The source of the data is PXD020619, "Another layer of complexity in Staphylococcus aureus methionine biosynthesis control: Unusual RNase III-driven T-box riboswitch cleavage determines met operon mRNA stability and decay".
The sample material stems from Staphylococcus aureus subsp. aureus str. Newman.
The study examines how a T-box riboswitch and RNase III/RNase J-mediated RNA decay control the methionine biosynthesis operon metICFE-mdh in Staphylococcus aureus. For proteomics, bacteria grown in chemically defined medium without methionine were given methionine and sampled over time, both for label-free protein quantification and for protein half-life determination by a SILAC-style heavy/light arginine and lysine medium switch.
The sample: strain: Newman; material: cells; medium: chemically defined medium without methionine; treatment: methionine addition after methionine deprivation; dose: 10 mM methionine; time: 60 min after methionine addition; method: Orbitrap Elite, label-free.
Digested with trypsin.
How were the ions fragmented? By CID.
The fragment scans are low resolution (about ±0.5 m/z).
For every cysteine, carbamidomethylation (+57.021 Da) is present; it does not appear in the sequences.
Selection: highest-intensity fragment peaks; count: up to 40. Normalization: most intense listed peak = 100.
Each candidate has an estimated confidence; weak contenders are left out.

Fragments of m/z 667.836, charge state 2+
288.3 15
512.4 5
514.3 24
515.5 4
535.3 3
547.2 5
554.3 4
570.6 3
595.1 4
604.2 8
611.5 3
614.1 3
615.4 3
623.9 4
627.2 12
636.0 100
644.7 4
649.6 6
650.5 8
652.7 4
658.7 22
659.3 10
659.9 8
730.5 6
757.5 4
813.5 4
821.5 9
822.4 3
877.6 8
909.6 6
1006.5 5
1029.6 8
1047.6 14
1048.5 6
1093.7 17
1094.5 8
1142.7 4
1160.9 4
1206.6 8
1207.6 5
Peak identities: 288.3 = y2 | 514.3 = y4 | 730.5 = y6 | 877.6 = y7 | 1006.5 = y8 | 1093.7 = y9 | 1206.6 = y10 | 821.5 = b7 | 1047.6 = b9 | 1029.6 = b9-H2O | 1142.7 = b10-H2O | 658.7 = parent-H2O²⁺ | 515.5 = y4 M+1 | 822.4 = b7 M+1 | 1048.5 = b9 M+1 | 1094.5 = y9 M+1 | 1207.6 = y10 M+1
Proposed peptides:
1. KLSEM[Oxidation]SEPELR | 0.99
Mods: oxidation on M5; Formula: C55H95N15O21S; Theoretical neutral mass: 1333.6548 Da; Intensity explained: 43%; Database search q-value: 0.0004; Source protein: Uncharacterized protein (NWMN_1764, A0A0H3K924); Organism: Staphylococcus aureus; Neutral mass: 1333.657 Da; Residues whose order the peaks leave open: S6-E7, P8-E9, L10-R11